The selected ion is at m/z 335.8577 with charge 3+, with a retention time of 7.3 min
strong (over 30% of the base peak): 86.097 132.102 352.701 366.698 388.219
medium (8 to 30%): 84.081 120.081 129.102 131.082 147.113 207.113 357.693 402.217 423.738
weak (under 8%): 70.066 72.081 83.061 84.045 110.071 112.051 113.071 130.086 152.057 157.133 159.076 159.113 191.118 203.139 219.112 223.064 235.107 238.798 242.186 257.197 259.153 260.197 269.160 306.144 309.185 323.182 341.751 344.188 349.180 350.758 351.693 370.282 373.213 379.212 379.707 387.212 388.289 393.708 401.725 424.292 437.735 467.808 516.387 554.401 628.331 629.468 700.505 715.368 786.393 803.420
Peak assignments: 132.10: y(1) +L; 203.14: y(2) +A; 259.15: b(4)++; 323.18: b(5)++ +Q; 366.70: b(6)++ +S; 803.42: b(7) +A; 402.22: b(7)++; 437.74: b(8)++ +A; 628.33: b(5)-NH3; 715.37: b(6)-NH3; 357.69: b(6)-H2O++; 786.39: b(7)-NH3; 131.08: int SA-CO; 159.08: int SA; 84.05: immonium Q-NH3; 86.10: immonium L/I; 120.08: immonium F
Peptide: RRFGQSAAL
Reliability: 0.98
Modifications: none | Molecular formula: C43H72N16O12 | Calculated mass: 1004.5516 Da | Intensity explained: 44% | Bonds covered: 5 of 8 | Organism: Homo sapiens | Neutral mass: 1004.551 Da | Order not shown by the fragments: R1-G4

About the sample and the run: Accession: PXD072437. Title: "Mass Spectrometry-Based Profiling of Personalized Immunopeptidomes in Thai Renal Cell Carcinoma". Sample organism: Homo sapiens. Recorded for this sample: material: kidney tumour tissue; clinical group: renal cell carcinoma; extract: HLA class I immunopeptides (W6/32 immunoprecipitation); fraction: 1. No digest: the peptides were measured without adding a protease. Instrument | Q Exactive HF.